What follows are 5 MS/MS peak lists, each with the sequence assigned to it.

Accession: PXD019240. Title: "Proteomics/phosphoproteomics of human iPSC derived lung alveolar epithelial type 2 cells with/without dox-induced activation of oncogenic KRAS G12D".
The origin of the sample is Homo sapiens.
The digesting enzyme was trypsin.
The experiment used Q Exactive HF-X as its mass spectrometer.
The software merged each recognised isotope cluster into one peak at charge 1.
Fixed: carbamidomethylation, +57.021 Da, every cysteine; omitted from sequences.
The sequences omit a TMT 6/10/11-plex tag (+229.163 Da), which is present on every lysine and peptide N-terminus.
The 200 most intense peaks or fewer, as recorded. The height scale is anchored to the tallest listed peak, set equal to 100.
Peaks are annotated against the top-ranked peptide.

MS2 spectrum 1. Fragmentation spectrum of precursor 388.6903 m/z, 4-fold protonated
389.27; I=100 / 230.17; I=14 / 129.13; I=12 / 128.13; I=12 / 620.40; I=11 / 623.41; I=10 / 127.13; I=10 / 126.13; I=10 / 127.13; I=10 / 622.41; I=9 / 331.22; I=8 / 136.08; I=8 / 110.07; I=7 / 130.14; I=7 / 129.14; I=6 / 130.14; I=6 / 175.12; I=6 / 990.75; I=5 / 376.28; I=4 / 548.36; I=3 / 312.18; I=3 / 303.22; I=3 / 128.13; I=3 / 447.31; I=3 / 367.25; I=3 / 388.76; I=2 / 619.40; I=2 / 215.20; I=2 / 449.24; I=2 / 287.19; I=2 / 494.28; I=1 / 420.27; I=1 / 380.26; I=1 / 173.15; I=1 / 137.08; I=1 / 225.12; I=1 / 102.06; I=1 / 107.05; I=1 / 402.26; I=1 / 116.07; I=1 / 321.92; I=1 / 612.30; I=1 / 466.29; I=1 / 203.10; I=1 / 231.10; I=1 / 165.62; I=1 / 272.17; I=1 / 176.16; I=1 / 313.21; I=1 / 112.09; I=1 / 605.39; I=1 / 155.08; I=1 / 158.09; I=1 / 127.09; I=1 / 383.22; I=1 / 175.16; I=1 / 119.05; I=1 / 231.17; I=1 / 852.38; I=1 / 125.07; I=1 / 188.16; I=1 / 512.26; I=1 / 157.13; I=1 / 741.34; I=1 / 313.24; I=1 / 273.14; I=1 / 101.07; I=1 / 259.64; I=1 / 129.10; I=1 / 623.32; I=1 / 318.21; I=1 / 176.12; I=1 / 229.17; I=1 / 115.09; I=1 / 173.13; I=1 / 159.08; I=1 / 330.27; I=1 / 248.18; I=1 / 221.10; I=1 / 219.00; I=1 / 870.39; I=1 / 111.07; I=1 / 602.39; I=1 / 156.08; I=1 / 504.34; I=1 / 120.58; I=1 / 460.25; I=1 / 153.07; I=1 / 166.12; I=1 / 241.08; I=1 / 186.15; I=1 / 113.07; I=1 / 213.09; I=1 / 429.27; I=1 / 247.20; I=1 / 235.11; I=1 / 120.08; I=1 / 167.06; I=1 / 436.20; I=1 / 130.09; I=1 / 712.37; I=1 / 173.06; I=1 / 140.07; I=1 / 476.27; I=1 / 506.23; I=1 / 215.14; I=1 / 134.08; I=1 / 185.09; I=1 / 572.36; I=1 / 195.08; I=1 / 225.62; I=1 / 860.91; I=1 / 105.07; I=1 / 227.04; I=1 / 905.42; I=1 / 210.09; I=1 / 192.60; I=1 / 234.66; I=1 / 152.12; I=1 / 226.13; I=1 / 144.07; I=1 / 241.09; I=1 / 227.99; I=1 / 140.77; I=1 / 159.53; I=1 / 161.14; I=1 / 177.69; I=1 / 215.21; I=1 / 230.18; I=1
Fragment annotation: 175.12 y1 +R, 312.18 y2 +H, 449.24 y3 +H, 225.12 y3 2+, 612.30 y4 +Y, 741.34 y5 +E, 870.39 y6 +E, 331.22 b1 +T, 494.28 b2 +Y, 158.09 y1-NH3, 852.38 y6-H2O, 476.27 b2-H2O, 303.22 a1, 466.29 a2, 102.06 imm(E), 110.07 imm(H), 112.09 imm(R-NH3), 136.08 imm(Y), 230.17 cleaved tag, 126.13 reporter, 127.13 reporter, 127.13 reporter, 128.13 reporter, 128.13 reporter, 129.13 reporter, 129.14 reporter, 130.14 reporter, 130.14 reporter, 111.07 imm(H) 13C, 137.08 imm(Y) 13C, 176.12 y1 13C, 225.62 y3 2+ 13C, 231.17 cleaved tag 13C
Top candidate: TYSTEEYHHR, almost certain
Formula: C65[13C]4H99N18[15N]O22
Precursor error: +0.3 ppm
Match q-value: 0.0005
Source protein: Pro-cathepsin H (CTSH, P09668)
Residues: 45-54
Protein's organism: Homo sapiens

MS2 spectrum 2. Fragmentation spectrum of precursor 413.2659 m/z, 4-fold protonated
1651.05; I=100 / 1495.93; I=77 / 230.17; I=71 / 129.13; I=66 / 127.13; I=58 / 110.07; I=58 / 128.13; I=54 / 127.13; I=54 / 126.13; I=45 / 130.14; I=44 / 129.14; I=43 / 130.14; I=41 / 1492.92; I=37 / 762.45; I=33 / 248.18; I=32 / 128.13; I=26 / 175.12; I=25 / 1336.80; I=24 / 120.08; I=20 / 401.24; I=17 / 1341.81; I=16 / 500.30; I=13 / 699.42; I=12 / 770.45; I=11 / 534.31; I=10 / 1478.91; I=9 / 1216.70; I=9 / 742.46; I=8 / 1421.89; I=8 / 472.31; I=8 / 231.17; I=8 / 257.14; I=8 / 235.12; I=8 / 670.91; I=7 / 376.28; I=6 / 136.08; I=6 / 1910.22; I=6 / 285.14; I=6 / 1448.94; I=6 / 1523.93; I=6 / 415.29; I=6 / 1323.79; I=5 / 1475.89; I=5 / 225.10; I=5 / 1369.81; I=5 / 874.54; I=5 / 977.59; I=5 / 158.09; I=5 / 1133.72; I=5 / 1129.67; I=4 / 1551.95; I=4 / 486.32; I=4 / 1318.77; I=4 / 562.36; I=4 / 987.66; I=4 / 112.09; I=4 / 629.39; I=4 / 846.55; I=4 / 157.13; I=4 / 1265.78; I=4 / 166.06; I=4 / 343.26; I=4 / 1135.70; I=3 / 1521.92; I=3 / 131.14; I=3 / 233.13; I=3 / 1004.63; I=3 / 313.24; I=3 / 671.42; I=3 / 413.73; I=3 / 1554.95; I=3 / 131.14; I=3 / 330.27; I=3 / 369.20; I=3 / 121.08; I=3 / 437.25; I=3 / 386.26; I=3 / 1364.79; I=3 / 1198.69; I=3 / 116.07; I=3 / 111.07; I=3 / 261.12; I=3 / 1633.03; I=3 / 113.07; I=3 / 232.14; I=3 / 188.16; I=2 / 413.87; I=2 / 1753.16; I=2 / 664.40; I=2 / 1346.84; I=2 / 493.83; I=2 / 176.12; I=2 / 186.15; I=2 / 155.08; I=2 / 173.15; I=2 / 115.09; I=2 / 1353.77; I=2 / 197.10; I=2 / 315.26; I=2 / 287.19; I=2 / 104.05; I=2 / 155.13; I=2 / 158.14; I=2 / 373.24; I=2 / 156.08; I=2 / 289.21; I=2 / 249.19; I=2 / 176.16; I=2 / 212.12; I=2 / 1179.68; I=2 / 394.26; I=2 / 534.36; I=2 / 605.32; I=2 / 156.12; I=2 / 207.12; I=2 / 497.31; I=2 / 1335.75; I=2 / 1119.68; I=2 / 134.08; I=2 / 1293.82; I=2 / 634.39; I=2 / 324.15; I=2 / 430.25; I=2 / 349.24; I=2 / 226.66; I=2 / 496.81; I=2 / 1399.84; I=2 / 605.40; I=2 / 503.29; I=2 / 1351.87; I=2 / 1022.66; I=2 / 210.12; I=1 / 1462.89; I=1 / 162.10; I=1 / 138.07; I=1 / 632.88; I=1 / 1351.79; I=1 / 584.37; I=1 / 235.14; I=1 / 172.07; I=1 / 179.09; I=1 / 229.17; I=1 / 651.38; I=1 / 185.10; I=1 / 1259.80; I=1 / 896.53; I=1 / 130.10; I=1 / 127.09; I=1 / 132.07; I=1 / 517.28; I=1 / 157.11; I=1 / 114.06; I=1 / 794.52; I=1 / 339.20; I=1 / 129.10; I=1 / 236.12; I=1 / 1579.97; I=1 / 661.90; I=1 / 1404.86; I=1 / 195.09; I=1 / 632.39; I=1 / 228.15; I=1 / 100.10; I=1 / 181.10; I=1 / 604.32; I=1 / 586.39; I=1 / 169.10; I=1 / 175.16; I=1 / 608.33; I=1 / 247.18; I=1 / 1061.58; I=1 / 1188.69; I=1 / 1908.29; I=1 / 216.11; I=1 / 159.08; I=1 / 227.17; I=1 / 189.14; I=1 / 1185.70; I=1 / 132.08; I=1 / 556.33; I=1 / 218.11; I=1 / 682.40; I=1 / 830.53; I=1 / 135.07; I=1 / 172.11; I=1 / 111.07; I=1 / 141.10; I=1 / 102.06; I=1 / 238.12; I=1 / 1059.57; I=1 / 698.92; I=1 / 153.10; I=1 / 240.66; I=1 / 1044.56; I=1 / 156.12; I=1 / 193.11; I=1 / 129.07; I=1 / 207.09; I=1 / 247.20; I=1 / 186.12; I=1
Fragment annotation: 175.12 y1 +R, 287.19 b1 +G, 401.24 b2 +N, 500.30 b3 +V, 1004.63 b5 +FK, 157.11 y1-H2O, 158.09 y1-NH3, 629.39 y3-NH3, 493.83 y4-NH3 2+, 1133.72 y5-NH3, 1346.84 y7-NH3, 373.24 a2, 472.31 a3, 112.09 imm(R-NH3), 120.08 imm(F), 230.17 cleaved tag, 126.13 reporter, 127.13 reporter, 127.13 reporter, 128.13 reporter, 128.13 reporter, 129.13 reporter, 129.14 reporter, 130.14 reporter, 130.14 reporter, 131.14 reporter, 131.14 reporter, 121.08 imm(F) 13C, 176.12 y1 13C, 231.17 cleaved tag 13C
Top candidate: GNVFKNKR, highly likely
Formula: C66[13C]12H131N18[15N]3O17
Precursor error: -0.0 ppm
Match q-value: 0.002
Source protein: Large ribosomal subunit protein eL19 (RPL19, P84098)
Residues: 129-136
Protein's organism: Homo sapiens

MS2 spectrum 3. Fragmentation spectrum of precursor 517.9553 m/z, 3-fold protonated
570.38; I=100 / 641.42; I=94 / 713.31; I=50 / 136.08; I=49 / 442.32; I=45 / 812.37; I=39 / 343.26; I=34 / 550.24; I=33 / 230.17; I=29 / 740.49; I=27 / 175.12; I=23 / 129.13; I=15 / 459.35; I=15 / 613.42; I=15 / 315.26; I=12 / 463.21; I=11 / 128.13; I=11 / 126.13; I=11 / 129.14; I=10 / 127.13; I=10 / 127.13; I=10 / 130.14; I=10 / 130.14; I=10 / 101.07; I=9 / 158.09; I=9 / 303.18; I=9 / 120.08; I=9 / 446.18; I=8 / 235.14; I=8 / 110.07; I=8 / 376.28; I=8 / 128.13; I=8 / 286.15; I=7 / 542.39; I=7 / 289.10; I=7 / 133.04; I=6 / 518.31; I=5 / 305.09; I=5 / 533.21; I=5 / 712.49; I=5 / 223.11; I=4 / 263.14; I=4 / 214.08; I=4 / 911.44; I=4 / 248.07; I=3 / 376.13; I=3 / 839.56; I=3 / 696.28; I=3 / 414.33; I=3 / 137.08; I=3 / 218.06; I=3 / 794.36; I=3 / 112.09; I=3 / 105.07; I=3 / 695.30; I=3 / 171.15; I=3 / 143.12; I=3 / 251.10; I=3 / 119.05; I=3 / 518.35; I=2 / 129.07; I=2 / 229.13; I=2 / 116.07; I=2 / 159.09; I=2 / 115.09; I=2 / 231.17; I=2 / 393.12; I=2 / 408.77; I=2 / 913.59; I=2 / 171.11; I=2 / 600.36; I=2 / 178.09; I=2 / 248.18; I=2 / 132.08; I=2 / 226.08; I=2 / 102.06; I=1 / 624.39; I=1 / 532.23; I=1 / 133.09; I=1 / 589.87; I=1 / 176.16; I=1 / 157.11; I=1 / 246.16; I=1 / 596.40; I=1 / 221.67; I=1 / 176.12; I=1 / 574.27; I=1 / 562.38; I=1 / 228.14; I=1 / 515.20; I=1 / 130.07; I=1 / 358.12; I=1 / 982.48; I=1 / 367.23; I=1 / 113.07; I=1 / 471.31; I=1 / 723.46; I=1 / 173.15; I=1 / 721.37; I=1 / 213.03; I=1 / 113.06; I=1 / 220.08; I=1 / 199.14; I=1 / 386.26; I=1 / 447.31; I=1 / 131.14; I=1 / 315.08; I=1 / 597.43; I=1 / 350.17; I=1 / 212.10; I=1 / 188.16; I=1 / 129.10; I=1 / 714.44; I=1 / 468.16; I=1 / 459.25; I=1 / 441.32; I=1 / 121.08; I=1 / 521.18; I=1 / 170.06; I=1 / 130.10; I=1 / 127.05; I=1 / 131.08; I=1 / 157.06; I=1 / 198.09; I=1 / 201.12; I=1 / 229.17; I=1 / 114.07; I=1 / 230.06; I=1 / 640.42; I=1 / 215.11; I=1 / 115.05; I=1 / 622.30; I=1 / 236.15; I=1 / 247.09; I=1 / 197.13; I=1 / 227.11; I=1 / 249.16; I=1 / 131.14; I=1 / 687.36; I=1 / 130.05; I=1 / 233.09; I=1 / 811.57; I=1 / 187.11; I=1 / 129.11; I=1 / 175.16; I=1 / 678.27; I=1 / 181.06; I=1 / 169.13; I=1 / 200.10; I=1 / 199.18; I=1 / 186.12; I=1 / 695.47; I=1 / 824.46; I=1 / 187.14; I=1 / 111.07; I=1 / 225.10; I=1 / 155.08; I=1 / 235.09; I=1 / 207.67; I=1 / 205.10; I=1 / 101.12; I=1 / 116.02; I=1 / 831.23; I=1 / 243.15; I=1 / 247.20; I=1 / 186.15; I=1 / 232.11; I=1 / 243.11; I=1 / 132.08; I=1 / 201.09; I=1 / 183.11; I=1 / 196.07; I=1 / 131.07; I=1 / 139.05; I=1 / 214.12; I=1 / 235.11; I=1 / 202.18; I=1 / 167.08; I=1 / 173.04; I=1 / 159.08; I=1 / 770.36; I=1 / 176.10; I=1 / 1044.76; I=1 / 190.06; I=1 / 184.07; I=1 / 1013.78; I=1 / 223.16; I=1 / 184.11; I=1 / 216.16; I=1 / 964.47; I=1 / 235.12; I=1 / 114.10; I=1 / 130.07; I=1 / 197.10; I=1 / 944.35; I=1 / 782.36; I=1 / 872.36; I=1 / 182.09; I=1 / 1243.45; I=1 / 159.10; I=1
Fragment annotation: 175.12 y1 +R, 246.16 y2 +A, 303.18 y3 +G, 463.21 y4 +C, 232.11 y4 2+, 550.24 y5 +S, 713.31 y6 +Y, 812.37 y7 +V, 911.44 y8 +V, 982.48 y9 +A, 343.26 b1 +I, 442.32 b2 +V, 570.38 b3 +Q, 641.42 b4 +A, 740.49 b5 +V, 839.56 b6 +V, 157.11 y1-H2O, 158.09 y1-NH3, 229.13 y2-NH3, 286.15 y3-NH3, 446.18 y4-NH3, 532.23 y5-H2O, 533.21 y5-NH3, 695.30 y6-H2O, 696.28 y6-NH3, 794.36 y7-H2O, 964.47 y9-H2O, 624.39 b4-NH3, 723.46 b5-NH3, 315.26 a1, 414.33 a2, 542.39 a3, 613.42 a4, 712.49 a5, 811.57 a6, 129.07 internal GA, 143.12 internal AV-CO, 171.11 internal AV, 171.15 internal VV-CO, 190.06 internal CG-CO, 199.14 internal VV, 200.10 internal QA, 218.06 internal CG, 220.08 internal SC-CO, 223.11 internal YS-CO, 228.14 internal VQ, 230.06 internal SC-H2O, 233.09 internal YS-H2O, 235.14 internal VY-CO, 248.07 internal SC, 251.10 internal YS, 263.14 internal VY, 289.10 internal CGA, 305.09 internal SCG, 350.17 internal VYS, 376.13 internal SCGA, 468.16 internal YSCG, 101.07 imm(Q), 112.09 imm(R-NH3), 129.11 imm(R), 133.04 imm(C(cam)), 136.08 imm(Y), 230.17 cleaved tag, 126.13 reporter, 127.13 reporter, 127.13 reporter, 128.13 reporter, 128.13 reporter, 129.13 reporter, 129.14 reporter, 130.14 reporter, 130.14 reporter, 131.14 reporter, 131.14 reporter, 137.08 imm(Y) 13C, 159.10 y1-NH3 13C, 176.12 y1 13C, 231.17 cleaved tag 13C, 236.15 internal VY-CO 13C
Top candidate: IVQAVVYSCGAR, almost certain
Formula: C65[13C]4H115N18[15N]O19S
Precursor error: -0.1 ppm
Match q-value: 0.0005
Source protein: Long-chain-fatty-acid--CoA ligase 5 (ACSL5, Q9ULC5)
Residues: 314-325
Protein's organism: Homo sapiens

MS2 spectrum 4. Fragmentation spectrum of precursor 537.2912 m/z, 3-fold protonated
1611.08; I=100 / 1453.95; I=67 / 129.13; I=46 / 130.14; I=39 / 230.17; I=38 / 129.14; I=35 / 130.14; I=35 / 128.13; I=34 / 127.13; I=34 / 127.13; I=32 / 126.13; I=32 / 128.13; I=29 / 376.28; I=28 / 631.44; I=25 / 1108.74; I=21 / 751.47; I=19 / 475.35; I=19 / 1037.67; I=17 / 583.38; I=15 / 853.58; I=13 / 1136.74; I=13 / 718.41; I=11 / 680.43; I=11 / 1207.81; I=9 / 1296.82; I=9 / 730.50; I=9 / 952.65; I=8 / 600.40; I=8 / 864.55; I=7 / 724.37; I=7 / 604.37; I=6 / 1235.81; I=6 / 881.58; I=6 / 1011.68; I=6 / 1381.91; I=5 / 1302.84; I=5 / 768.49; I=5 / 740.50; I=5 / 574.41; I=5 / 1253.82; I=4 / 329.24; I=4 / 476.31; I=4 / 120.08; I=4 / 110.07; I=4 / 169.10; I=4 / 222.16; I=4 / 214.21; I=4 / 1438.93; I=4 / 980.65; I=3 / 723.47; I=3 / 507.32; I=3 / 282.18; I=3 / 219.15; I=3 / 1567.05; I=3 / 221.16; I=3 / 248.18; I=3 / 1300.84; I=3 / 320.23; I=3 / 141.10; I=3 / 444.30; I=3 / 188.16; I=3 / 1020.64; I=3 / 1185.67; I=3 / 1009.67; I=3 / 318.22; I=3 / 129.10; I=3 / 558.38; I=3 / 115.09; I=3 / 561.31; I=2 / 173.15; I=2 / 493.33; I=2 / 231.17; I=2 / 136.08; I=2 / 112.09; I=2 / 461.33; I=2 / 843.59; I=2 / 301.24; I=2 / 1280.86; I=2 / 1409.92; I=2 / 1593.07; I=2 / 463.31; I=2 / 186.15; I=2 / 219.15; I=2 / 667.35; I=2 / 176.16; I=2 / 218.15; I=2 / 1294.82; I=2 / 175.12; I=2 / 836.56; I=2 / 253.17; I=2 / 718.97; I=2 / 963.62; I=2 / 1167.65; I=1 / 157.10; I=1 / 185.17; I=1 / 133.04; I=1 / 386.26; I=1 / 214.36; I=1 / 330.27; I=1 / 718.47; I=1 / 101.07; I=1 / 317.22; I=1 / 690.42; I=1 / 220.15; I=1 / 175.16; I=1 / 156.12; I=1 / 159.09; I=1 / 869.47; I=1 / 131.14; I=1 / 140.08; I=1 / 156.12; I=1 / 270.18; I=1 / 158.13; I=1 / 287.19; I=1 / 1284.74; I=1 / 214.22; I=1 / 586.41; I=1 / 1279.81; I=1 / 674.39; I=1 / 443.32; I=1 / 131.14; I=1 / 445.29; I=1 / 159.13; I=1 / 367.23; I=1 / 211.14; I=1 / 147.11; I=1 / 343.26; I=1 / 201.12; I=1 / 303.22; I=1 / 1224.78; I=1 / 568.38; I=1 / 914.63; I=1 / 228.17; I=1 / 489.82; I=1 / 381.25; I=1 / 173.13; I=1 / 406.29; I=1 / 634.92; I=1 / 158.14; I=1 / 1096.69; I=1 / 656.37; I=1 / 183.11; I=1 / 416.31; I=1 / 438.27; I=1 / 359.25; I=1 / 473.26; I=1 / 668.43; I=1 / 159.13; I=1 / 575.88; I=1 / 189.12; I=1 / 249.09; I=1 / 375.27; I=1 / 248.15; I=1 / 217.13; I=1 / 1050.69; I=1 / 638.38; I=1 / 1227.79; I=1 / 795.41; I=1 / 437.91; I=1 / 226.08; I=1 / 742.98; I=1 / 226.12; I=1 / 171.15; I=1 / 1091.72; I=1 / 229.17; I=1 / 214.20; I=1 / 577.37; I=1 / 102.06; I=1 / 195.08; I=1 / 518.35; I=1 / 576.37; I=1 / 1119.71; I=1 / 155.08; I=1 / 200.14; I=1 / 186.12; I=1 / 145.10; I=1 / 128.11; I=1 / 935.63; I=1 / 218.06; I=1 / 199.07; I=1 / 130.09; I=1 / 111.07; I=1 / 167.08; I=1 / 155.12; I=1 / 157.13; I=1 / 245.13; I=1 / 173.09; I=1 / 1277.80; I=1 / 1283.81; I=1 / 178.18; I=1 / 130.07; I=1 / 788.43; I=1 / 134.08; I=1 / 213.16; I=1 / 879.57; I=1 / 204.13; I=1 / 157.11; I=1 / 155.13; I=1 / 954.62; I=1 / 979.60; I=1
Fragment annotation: 376.28 y1 +K, 507.32 y2 +M, 667.35 y3 +C, 724.37 y4 +G, 795.41 y5 +A, 329.24 b1 +V, 476.31 b2 +F, 604.37 b3 +Q, 718.41 b4 +N, 359.25 y1-NH3, 869.47 b6-NH3, 301.24 a1, 576.37 a3, 690.42 a4, 101.07 imm(Q), 120.08 imm(F), 133.04 imm(C(cam)), 230.17 cleaved tag, 126.13 reporter, 127.13 reporter, 127.13 reporter, 128.13 reporter, 128.13 reporter, 129.13 reporter, 129.14 reporter, 130.14 reporter, 130.14 reporter, 131.14 reporter, 131.14 reporter, 231.17 cleaved tag 13C
Top candidate: VFQNPAGCMK, highly likely
Formula: C65[13C]8H118N16[15N]2O18S2
Precursor error: -0.3 ppm
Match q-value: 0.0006
Source protein: ADP-ribosylation factor-binding protein GGA2 (GGA2, Q9UJY4)
Residues: 336-345
Protein's organism: Homo sapiens

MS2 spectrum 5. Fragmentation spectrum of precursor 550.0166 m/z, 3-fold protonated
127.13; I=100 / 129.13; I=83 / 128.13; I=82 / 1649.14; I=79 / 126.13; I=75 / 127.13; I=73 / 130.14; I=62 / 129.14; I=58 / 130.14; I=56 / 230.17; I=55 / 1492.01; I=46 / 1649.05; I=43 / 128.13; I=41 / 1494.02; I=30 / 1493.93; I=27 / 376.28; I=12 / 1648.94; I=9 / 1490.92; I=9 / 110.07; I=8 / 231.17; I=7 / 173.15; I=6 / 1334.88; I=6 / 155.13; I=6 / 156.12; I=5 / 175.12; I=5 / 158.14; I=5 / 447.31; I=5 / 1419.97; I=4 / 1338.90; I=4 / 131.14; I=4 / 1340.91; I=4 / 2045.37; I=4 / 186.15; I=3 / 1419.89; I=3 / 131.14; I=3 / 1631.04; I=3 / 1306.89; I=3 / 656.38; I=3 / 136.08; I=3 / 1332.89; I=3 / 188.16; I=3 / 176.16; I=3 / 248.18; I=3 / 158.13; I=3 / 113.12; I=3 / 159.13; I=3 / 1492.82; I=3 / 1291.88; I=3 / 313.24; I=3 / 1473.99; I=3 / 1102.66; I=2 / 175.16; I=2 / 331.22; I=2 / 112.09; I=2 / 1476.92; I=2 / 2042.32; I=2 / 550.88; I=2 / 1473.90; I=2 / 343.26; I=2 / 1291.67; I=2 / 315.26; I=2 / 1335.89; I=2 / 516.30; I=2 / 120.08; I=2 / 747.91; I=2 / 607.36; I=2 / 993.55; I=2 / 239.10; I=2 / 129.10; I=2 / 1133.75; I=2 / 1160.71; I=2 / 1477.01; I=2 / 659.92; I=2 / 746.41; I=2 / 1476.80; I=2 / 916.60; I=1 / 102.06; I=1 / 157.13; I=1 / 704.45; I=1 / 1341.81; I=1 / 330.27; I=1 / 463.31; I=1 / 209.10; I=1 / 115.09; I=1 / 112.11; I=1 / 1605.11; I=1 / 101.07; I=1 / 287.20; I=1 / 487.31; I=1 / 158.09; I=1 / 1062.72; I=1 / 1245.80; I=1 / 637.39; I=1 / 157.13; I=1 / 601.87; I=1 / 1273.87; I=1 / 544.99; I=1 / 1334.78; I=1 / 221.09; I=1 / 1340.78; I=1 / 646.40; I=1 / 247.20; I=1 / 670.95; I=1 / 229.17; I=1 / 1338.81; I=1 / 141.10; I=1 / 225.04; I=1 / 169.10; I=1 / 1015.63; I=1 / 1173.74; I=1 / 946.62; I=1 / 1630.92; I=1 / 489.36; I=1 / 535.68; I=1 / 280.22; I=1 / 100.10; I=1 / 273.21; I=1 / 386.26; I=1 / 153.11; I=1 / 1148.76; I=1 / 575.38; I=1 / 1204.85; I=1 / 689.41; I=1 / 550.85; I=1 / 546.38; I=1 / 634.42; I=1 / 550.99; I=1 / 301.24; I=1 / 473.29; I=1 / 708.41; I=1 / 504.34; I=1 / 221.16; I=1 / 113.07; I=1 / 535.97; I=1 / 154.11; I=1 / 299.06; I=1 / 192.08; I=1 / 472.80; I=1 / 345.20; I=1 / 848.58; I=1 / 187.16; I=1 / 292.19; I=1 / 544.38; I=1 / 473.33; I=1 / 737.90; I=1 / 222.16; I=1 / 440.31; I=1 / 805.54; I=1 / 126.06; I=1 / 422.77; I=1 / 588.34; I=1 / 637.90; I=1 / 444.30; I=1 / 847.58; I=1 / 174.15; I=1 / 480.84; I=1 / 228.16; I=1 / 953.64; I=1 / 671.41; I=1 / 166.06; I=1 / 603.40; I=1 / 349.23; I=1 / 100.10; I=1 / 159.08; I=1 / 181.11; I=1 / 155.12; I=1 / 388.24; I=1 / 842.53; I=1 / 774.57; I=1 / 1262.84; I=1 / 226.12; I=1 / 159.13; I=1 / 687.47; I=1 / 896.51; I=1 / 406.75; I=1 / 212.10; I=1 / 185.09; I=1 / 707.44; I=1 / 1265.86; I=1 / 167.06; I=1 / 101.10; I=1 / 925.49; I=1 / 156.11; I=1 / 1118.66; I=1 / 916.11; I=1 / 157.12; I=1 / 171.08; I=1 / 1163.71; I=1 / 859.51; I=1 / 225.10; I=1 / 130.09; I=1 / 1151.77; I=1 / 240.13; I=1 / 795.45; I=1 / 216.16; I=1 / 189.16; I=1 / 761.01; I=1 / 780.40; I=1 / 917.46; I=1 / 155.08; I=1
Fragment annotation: 376.28 y1 +K, 447.31 y2 +A, 546.38 y3 +V, 704.45 y5 +AS, 331.22 b1 +T, 388.24 b2 +G, 516.30 b3 +Q, 472.80 b5 2+ +AK, 1015.63 b6 +A, 1102.66 b7 +S, 101.07 imm(Q), 230.17 cleaved tag, 126.13 reporter, 127.13 reporter, 127.13 reporter, 128.13 reporter, 128.13 reporter, 129.13 reporter, 129.14 reporter, 130.14 reporter, 130.14 reporter, 131.14 reporter, 131.14 reporter, 231.17 cleaved tag 13C
Top candidate: TGQAKASVAK, highly likely
Formula: C64[13C]12H133N16[15N]3O20
Precursor error: -0.5 ppm
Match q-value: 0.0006
Source protein: Zinc finger protein 638 (ZNF638, Q14966)
Residues: 795-804
Protein's organism: Homo sapiens